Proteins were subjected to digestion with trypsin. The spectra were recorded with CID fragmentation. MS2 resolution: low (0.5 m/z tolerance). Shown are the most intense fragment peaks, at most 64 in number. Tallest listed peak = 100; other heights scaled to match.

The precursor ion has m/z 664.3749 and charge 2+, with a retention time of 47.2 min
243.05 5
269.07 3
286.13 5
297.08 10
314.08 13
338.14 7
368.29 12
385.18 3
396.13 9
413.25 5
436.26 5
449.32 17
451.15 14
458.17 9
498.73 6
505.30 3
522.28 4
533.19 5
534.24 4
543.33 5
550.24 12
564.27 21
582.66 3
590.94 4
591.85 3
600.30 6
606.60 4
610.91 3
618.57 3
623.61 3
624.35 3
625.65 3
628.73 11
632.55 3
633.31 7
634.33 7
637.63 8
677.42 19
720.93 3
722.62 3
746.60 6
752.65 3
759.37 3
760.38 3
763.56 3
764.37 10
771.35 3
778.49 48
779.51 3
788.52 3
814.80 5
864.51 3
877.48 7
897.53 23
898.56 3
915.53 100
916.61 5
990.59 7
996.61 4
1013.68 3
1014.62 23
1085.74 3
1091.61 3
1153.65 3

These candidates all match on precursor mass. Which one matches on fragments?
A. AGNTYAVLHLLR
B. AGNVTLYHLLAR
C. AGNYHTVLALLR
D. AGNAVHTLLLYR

D; AGNAVHTLLLYR. Matched b and y ions: 7 for A, 6 for B, 6 for C and 20 for D.

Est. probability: 0.99
Assigned peaks: 243.05 = b3 | 286.13 = a4 | 297.08 = b4-NH3 | 314.08 = b4 | 338.14 = y2 | 385.18 = a5 | 396.13 = b5-NH3 | 413.25 = b5 | 449.32 = y7-H2O^2 | 451.15 = y3 | 458.17 = y7^2 | 522.28 = a6 | 533.19 = b6-NH3 | 543.33 = y9^2 | 550.24 = b6 | 564.27 = y4 | 600.30 = y10^2 | 628.73 = y11^2 | 633.31 = b7-H2O | 677.42 = y5 | 764.37 = b8 | 778.49 = y6 | 779.51 = y6 13C | 877.48 = b9 | 897.53 = y7-H2O | 915.53 = y7 | 916.61 = y7 13C | 990.59 = b10 | 996.61 = y8-H2O | 1014.62 = y8 | 1085.74 = y9 | 1153.65 = b11